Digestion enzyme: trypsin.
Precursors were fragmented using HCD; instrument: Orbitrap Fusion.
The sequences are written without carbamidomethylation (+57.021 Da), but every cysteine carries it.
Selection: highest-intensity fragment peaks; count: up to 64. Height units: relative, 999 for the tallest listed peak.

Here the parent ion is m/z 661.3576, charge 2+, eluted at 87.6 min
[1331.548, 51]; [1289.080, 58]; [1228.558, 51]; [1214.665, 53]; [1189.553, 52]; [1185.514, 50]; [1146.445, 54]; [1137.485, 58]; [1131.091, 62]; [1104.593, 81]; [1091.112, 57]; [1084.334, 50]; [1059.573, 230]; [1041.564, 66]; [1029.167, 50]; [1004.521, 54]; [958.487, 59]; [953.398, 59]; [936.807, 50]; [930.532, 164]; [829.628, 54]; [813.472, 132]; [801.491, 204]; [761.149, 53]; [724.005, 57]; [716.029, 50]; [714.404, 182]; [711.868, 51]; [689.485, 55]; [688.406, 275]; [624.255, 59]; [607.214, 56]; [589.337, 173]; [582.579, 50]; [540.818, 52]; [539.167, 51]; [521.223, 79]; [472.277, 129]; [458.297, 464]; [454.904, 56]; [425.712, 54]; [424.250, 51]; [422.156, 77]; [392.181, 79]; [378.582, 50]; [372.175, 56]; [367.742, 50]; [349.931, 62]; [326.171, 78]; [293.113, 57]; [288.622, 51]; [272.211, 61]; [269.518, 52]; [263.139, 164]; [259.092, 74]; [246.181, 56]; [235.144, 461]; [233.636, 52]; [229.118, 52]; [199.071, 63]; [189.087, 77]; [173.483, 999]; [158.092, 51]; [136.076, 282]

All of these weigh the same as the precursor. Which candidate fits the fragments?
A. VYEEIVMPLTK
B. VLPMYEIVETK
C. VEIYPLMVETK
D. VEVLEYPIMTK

Choice A (VYEEIVMPLTK). Matched b and y ions stand at 9 for A, 0 for B, 1 for C and 2 for D.

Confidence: confident
Fragment ions:
458.297,y4
589.337,y5
688.406,y6
801.491,y7
930.532,y8
1059.573,y9
263.139,b2
392.181,b3
521.223,b4
1041.564,y9-H2O
235.144,a2
372.175,EEI internal
422.156,YEE internal
136.076,imm Y